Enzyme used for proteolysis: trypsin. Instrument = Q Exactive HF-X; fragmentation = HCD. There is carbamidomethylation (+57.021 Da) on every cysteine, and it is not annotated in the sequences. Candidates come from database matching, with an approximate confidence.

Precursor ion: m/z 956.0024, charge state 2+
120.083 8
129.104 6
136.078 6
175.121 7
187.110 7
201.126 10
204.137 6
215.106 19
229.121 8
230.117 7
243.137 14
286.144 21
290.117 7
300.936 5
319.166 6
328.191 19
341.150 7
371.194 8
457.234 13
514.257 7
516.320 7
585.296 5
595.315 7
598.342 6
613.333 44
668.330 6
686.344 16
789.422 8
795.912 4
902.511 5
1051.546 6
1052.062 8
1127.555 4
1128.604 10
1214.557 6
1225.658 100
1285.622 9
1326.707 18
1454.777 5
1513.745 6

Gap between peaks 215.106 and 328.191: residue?
Observed difference: 113.085. Matching residue: leucine or isoleucine (L/I). Residue mass: 113.084.

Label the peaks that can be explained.
175.121 [y1]; 187.110 [a2]; 201.126 [internal-LS]; 215.106 [b2]; 229.121 [internal-DI]; 230.117 [internal-QT]; 243.137 [internal-LE]; 328.191 [b3]; 457.234 [b4]; 516.320 [y4]; 585.296 [b5]; 595.315 [internal-PPELSA]; 613.333 [y11++]; 668.330 [b6-H2O]; 686.344 [b6]; 789.422 [y7]; 902.511 [y8]; 1128.604 [y10]; 1225.658 [y11]; 1326.707 [y12]; 1454.777 [y13]

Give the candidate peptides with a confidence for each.
DVLEQTPPELSADIIDR [almost certain, 99%]

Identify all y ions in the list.
y1, y4, y7, y8, y10, y11, y12 and y13.

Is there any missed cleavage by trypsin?
None.